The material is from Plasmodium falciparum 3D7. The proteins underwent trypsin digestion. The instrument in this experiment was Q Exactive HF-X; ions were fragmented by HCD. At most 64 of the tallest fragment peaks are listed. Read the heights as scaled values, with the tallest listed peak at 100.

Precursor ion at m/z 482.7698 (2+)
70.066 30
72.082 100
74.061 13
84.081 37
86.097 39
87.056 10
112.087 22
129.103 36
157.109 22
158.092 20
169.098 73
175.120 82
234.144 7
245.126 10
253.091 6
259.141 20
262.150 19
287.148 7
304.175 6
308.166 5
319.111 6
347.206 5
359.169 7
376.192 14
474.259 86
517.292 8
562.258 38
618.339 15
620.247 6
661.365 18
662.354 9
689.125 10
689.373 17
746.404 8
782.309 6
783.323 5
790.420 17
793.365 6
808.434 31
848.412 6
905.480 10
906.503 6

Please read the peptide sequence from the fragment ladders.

With a charge of 2+, the precursor at m/z 482.7698 amounts to 963.525 Da as a neutral molecule.

y ions, from the C-terminus, starting at water plus a proton (19.018):
y1 175.120: +156.102 = R
y3 347.206: +172.086 = possibly A + T
y? 661.365: +314.159 = possibly K + W
y? 808.434: +147.069 = F
Remaining mass between the last y ion and MH+: 156.10 = R

Here is the b series, read from the N-terminus and starting from a proton (1.007):
b2 304.175: +303.168 = possibly F + R
b4 517.292: +213.117 = possibly G + R, or N + V
b5 618.339: +101.047 = T
b6 689.373: +71.034 = A
b7 790.420: +101.047 = T
Gap from the last b ion to MH+ - H2O: 156.10 = R

Together the steps give RF[213.117 Da]TATR, with each open stretch written as its mass.

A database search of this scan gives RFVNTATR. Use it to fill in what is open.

213.117 Da is VN, whose residues add up to 213.111.
Whole peptide: calculated 963.525 Da, measured 963.525.

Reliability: secure, 99%
Peak assignments:
mz,ion
72.082,immonium V
74.061,immonium T
87.056,immonium N
112.087,immonium R-NH3
157.109,y1-H2O+
158.092,y1-NH3+
175.120,y1+
259.141,y2-NH3+
287.148,b2-NH3+
304.175,b2+
347.206,y3+
474.259,p-NH3++
517.292,b4+
618.339,b5+
661.365,y6+
689.373,b6+
790.420,b7+
808.434,y7+